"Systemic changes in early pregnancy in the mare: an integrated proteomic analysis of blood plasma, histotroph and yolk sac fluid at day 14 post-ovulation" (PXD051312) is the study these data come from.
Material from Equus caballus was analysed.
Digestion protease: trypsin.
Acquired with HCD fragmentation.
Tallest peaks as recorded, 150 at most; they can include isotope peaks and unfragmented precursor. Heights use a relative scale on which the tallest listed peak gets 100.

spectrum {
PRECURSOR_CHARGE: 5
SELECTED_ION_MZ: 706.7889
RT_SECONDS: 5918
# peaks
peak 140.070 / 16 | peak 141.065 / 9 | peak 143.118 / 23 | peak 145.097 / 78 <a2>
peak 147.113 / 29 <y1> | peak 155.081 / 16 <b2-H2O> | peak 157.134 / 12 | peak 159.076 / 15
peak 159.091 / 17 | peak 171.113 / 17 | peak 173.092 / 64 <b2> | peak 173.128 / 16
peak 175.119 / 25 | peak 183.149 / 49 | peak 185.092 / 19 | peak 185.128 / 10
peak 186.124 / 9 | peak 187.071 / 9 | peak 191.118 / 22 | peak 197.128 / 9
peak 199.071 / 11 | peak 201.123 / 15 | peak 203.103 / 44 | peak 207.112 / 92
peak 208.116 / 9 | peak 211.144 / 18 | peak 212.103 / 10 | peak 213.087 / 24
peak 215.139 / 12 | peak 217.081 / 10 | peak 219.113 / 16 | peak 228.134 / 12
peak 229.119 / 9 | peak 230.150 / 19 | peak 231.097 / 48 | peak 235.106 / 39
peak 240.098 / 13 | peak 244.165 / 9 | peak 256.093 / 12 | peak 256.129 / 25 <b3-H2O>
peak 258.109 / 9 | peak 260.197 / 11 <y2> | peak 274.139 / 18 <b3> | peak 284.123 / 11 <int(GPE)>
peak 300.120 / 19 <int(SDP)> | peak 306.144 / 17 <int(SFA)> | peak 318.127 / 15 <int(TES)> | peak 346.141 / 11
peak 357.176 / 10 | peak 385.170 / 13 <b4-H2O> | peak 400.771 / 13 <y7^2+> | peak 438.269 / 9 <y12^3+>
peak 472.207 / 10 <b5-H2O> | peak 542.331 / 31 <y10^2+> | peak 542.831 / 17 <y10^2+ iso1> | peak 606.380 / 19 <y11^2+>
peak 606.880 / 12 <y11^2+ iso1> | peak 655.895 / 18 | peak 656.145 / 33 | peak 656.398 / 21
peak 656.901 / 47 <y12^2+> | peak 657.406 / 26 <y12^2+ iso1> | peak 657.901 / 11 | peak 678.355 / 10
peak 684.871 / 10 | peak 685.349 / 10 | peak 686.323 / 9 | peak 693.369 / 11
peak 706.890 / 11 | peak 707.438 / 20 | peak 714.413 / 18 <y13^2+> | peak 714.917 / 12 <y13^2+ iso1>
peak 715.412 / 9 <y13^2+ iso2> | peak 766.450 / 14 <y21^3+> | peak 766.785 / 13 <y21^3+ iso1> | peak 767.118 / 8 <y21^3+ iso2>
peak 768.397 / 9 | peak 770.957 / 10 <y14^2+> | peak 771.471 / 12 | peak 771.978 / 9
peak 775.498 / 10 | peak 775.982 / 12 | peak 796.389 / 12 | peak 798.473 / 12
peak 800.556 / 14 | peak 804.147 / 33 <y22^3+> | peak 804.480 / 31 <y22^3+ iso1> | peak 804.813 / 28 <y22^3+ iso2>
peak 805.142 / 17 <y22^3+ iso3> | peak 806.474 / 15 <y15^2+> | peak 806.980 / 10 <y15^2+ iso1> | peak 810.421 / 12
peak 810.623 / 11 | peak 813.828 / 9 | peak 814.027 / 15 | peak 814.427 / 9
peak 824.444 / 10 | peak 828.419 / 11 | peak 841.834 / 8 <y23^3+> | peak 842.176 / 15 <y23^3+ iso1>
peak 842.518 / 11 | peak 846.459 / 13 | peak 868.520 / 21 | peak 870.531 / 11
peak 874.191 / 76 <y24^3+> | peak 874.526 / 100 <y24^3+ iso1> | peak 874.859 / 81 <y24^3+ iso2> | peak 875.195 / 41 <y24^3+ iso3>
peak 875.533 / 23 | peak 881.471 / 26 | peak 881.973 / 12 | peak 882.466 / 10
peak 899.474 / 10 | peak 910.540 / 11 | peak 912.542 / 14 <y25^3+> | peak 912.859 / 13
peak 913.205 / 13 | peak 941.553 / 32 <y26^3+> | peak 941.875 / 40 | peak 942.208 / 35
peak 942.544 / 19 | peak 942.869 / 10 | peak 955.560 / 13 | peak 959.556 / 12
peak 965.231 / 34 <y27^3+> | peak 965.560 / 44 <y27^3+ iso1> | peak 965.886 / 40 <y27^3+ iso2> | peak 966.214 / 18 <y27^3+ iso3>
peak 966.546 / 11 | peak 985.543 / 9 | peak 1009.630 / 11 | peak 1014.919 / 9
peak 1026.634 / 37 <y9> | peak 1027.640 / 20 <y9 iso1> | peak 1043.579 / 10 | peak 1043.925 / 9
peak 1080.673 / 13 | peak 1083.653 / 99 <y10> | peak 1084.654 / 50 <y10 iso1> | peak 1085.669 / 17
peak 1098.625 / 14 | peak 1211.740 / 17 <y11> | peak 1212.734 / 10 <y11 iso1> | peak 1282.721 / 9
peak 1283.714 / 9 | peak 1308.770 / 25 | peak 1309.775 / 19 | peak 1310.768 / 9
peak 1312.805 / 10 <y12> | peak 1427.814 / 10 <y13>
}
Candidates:
1) TATESFASDPILYRPVAVALDTKGPEIRTGLIK: 0.99
Calculated mass: 3528.9192 Da
Error: -3.1 ppm
Backbone bonds with an ion: 19 of 32
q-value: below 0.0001
Protein match: Pyruvate kinase (PKM, A0A3Q2I196)
Order taken from the database: T1-A2, E4-F6, Y13-V18, P25-E26, I27-L31